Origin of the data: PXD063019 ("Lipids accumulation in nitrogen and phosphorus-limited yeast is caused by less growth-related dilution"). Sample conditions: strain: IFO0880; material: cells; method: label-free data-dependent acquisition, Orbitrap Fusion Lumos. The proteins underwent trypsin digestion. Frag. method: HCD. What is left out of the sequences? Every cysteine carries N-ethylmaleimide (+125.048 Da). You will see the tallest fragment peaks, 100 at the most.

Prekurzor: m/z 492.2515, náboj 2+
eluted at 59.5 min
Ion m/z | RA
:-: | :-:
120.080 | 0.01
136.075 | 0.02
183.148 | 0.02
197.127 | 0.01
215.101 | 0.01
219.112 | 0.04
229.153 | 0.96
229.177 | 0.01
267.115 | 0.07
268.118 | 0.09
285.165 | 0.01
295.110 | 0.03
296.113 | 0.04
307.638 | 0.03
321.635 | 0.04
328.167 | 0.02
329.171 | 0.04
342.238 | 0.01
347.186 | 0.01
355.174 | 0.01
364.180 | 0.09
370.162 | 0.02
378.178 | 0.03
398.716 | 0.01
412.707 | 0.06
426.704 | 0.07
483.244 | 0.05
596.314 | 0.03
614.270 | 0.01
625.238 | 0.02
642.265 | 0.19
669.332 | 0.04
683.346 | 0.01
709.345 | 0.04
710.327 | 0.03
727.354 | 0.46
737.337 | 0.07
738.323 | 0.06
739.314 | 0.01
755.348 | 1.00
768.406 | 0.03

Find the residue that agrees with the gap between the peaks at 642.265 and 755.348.
The residue mass of leucine or isoleucine (L/I) is 113.084, which matches the gap of 113.083.

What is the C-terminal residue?
That is leucine or isoleucine (L/I).

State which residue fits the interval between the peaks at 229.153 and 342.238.
Observed 113.085, residue mass 113.084, matched to leucine or isoleucine (L/I).

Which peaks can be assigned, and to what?
229.15 = y2 +PL, 342.24 = y3 +L, 285.17 = b2 +QR, 642.27 = b4 +EC, 321.64 = b4(2+), 755.35 = b5 +L, 378.18 = b5(2+), 426.70 = b6(2+) +P, 625.24 = b4-17, 737.34 = b5-18, 738.32 = b5-17, 614.27 = a4, 727.35 = a5, 483.24 = parent-18(2+)

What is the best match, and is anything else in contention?
QRECLPL
Conf.: fairly high

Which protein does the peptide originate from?
40S ribosomal protein s4 (Rt10032_c06g2804, A0A511KEJ2, Rhodotorula toruloides), residues 427 to 433; the same sequence is also encoded elsewhere (other genes: 3).

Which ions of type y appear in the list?
y2 and y3.